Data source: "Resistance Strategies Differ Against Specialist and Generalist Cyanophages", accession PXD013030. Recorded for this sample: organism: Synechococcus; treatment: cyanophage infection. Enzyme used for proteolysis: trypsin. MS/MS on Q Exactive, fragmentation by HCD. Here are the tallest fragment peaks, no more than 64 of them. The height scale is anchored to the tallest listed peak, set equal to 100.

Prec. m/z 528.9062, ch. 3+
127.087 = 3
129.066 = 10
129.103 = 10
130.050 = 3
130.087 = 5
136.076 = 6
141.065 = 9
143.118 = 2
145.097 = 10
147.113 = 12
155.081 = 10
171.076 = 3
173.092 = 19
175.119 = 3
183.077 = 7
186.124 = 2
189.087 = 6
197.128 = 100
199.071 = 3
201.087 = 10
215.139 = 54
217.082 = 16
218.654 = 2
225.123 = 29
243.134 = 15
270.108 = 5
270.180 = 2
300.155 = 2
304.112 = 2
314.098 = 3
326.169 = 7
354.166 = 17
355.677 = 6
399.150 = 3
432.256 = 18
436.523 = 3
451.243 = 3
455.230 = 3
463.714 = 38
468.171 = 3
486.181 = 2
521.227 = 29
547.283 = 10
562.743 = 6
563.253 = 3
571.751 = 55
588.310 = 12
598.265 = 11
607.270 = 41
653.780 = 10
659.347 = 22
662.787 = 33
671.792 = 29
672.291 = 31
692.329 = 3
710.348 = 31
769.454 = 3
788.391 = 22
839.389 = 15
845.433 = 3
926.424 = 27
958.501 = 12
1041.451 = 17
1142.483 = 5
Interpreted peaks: none made
Peptide matches: unassigned
Observed mass: 1583.697 Da